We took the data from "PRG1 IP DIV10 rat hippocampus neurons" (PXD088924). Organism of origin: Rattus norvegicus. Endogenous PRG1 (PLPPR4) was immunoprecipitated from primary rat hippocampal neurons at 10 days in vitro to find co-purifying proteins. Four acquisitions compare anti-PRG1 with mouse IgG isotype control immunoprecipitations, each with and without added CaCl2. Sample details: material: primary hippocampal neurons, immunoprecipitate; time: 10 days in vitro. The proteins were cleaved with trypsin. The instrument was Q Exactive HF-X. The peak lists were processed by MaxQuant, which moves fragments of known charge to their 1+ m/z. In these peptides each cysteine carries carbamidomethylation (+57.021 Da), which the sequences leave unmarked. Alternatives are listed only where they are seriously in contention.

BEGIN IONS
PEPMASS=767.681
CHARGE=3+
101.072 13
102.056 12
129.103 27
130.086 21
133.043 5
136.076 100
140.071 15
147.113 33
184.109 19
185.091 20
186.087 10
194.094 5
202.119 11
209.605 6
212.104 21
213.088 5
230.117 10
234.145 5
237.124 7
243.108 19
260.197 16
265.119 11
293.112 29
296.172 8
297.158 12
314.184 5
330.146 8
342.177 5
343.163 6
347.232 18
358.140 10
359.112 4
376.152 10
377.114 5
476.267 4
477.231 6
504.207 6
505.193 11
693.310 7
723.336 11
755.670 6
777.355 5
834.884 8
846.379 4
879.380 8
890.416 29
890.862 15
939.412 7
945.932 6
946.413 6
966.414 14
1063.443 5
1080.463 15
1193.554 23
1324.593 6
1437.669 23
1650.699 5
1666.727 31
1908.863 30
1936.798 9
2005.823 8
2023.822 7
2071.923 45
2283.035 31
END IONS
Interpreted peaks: 147.113 = y1 | 260.197 = y2 | 347.232 = y3 | 476.267 = y4 | 723.336 = y6 | 939.412 = y8 | 1324.593 = y11 | 1437.669 = y12 | 1666.727 = y14 | 890.416 = y15 2+ | 1908.863 = y16 | 2071.923 = y17 | 230.117 = b2 | 129.103 = y1-H2O | 130.086 = y1-NH3 | 945.932 = y16-H2O 2+ | 946.413 = y16-NH3 2+ | 212.104 = b2-H2O | 213.088 = b2-NH3 | 376.152 = b3-NH3 | 504.207 = b4-H2O | 505.193 = b4-NH3 | 846.379 = b7-H2O | 1936.798 = b16-H2O | 2023.822 = b17-H2O | 101.072 = a1 | 202.119 = a2 | 237.124 = internal TY-CO | 265.119 = internal TY | 293.112 = internal YE | 343.163 = internal LND | 377.114 = internal ESC | 102.056 = imm(E) | 133.043 = imm(C(cam)) | 136.076 = imm(Y)
Putative IDs:
#1 QTYELNDLNRDSESCESLK - firm
Theoretical neutral mass: 2300.0227 Da | Backbone bonds with an ion: 12 of 18 | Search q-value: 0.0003